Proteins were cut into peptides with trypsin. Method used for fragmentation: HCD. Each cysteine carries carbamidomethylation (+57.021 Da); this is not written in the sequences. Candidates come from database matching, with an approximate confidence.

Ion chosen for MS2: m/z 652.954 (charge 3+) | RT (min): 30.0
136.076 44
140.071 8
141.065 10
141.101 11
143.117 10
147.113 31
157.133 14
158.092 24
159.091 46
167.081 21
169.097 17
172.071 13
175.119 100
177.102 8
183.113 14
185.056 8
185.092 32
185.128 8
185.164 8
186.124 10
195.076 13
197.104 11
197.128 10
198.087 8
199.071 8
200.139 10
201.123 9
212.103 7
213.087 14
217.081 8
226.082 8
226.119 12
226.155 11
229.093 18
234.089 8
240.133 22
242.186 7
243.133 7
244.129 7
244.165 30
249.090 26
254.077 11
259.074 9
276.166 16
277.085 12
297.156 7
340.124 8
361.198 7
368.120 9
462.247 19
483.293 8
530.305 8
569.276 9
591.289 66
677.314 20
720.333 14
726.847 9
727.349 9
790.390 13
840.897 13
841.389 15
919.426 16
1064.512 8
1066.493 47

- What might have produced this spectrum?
  M[+15.9949]EGGNVGDTGFREETWR
Match confidence: 99%

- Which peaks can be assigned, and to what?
  158.092  y1-NH3
159.091  immonium W
175.119  y1
213.087  b2-CH4SO
229.093  int. GGN
249.090  a2
259.074  b2-H2O
277.085  b2
361.198  y2
462.247  y3
591.289  y4
677.314  y11++
720.333  y5
726.847  y12++
727.349  y12++ isotope
840.897  y15++